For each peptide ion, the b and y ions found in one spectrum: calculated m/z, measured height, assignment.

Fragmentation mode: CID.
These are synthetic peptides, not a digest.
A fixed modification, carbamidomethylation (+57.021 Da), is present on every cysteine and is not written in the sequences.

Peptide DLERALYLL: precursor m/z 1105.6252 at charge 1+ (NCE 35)
514.26 7 b4
585.30 3 b5
698.38 4 b6
748.47 31 y6
861.45 11 b7
877.51 9 y7
974.53 20 b8
990.60 100 y8

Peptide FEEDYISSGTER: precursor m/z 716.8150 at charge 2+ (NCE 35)
277.12 14 b2
304.16 2 y2
405.21 3 y3
406.16 9 b3
456.72 2 y8++
462.23 20 y4
521.19 11 b4
549.26 24 y5
578.76 3 y10++
636.29 100 y6
643.28 1 y11++
684.25 29 b5
749.38 47 y7
797.34 39 b6
884.37 11 b7
912.44 16 y8
971.40 7 b8
1027.47 15 y9
1028.42 8 b9
1129.47 2 b10
1156.51 25 y10
1258.51 2 b11

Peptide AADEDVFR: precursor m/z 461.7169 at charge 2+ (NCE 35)
143.08 13 b2
175.12 6 y1
258.11 11 b3
322.19 22 y2
387.15 11 b4
390.68 20 y6++
421.26 13 y3
426.20 11 y7++
502.18 8 b5
536.28 30 y4
601.25 11 b6
665.33 20 y5
748.31 6 b7
780.35 100 y6
851.39 5 y7

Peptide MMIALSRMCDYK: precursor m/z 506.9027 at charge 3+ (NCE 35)
263.09 14 b2
310.18 20 y2
376.17 5 b3
447.21 2 b4
480.21 2 y7++
536.75 6 y8++
560.29 2 b5
572.27 26 y9++
605.27 14 b10++
628.81 100 y10++
694.33 36 y11++

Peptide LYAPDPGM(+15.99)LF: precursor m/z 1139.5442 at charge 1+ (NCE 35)
580.28 93 y5
695.31 2 y6
714.35 2 b7
792.36 100 y7
861.38 19 b8
863.40 57 y8
974.47 35 b9
1026.46 1 y9

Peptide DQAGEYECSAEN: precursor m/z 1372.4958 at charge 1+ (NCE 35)
501.19 2 b5
580.20 5 y5
664.26 6 b6
709.25 8 y6
793.30 23 b7
872.31 15 y7
953.33 31 b8
1001.35 2 y8
1040.36 29 b9
1058.37 16 y9
1111.40 63 b10
1129.41 26 y10
1240.44 100 b11
1257.47 5 y11